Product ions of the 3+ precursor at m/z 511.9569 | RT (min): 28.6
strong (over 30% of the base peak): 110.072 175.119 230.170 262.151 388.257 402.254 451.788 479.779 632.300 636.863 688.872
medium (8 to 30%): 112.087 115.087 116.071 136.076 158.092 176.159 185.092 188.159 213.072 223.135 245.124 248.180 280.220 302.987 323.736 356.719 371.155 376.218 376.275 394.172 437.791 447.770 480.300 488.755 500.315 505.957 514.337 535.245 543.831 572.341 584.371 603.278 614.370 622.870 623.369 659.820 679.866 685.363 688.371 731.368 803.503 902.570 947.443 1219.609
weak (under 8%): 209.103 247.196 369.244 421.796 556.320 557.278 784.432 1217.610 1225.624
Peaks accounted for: y1 +R at 175.12; y2 +S at 262.15; y5 +SGE at 535.25; y6 +P at 632.30; y7 +V at 731.37; y9 +SE at 947.44; b3 +(+229.16)-K(+229.16)SE at 803.50; b3^2 at 402.25; b4 +V at 902.57; b4^2 at 451.79; b5^2 +P at 500.32; b6^2 +S at 543.83; b7^2 +G at 572.34; b8^2 +E at 636.86; y1-NH3 at 158.09; y2-NH3 at 245.12; prec-H2O^3 at 505.96; int(PSGE) at 371.16; immonium R-NH3 at 112.09; cleaved tag at 230.17
Proposed peptide: (+229.16)-K(+229.16)SEVPSGESR [almost certain]
Modified residues: a TMT 6/10/11-plex tag on the N-terminus and a TMT 6/10/11-plex tag on K1 | Theoretical neutral mass: 1532.8564 Da | Precursor mass error: -4.9 ppm | Precursor neutral mass: 1532.849 Da

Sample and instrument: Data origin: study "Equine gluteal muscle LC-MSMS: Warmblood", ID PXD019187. The specimen is from Equus caballus. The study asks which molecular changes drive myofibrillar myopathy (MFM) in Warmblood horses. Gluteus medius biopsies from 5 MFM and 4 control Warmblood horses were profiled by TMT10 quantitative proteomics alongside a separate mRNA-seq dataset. Digestion of the proteins employed trypsin. Acquisition instrument: Q Exactive HF.